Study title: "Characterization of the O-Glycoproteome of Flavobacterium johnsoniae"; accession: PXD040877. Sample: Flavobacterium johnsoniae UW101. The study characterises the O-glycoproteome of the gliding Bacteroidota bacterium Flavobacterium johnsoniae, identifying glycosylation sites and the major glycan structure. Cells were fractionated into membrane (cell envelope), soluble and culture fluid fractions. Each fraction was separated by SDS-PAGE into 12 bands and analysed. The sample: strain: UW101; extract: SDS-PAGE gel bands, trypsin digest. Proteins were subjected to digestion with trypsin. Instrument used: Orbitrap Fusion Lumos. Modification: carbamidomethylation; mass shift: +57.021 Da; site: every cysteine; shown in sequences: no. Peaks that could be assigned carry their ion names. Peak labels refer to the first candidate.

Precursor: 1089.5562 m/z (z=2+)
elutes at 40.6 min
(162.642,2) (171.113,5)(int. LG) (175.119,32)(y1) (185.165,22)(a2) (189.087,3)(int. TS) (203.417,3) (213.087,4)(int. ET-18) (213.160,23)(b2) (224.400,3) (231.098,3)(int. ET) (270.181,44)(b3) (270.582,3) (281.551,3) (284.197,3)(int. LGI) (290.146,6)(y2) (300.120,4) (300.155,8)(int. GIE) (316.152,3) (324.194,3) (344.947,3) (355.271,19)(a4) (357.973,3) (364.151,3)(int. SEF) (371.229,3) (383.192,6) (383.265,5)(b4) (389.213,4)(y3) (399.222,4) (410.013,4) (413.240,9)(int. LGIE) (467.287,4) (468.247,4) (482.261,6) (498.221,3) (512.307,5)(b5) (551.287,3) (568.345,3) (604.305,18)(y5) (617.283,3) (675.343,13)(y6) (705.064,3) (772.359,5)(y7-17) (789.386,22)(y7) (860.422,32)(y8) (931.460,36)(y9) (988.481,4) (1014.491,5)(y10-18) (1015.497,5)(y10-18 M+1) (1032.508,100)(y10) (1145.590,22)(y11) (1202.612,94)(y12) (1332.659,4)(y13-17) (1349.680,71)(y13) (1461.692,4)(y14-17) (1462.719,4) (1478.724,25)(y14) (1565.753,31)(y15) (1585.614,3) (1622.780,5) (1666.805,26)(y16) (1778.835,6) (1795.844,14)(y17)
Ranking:
- VLGIETSEFGITAANASQVDR - almost certain
Mods: none | Mass error: +0.7 ppm | Share of listed intensity explained: 88% | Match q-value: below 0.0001 | Source protein: Conserved repeat domain protein (Fjoh_0805, A5FLT5) | Location: 250-270 | Organism: Flavobacterium johnsoniae | Neutral mass: 2177.098 Da | Order not shown by the fragments: V1-L2, S17-Q18